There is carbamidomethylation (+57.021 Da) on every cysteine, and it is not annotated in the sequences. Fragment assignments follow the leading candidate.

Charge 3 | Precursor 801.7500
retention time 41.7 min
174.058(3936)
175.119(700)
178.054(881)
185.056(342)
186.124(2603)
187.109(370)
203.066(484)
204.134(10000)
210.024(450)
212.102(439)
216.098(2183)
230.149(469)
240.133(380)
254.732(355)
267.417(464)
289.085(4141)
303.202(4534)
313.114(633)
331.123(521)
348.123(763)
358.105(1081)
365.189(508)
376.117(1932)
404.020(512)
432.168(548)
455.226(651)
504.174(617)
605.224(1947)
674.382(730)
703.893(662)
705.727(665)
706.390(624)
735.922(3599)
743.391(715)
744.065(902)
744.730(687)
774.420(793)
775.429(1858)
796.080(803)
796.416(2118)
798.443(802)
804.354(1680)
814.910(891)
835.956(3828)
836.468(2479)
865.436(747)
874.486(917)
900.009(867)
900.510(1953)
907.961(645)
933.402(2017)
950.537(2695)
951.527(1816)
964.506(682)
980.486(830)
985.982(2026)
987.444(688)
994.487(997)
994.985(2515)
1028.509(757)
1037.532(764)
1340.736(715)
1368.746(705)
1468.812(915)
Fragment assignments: y2 204.134; y3 303.202; b2 289.085; b1 174.058; y15^2 735.922; y19^2 950.537; y2-H2O 186.124; int SQ 216.098; precursor-NH3^3 iso1 796.416; b8 933.402; b5 605.224; b3 376.117; y9 775.429; b7 804.354; b3-H2O 358.105; b19^2 994.487; y22^3 744.065; b14^2 814.910; y18^2 900.009; precursor-NH3^3 796.080; a3 348.123; b15^2 865.436; y8 674.382; y21^3 705.727; int DSQ-H2O 313.114; b4 504.174; int DSQ 331.123; int DS 203.066; int TK 230.149; y2-NH3 187.109; int DS-H2O 185.056
Shortlist:
1. (ac)-MDSQTKAEPMRVLVTGGSGLVGK (0.99)
Modifications: acetylation on the N-terminus
Formula: C101H175N29O34S2
Monoisotopic mass: 2402.2298 Da
Precursor error: -0.7 ppm
Bonds covered: 12 of 22
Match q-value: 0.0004
Organism: Salmo salar
Order not shown by the fragments: K6-A7, P9-V14, G16-G19, G22-K23

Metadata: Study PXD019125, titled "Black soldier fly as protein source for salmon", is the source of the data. The sample comes from Salmo salar. Enzyme used for proteolysis: trypsin. MS/MS on Q Exactive, fragmentation by HCD.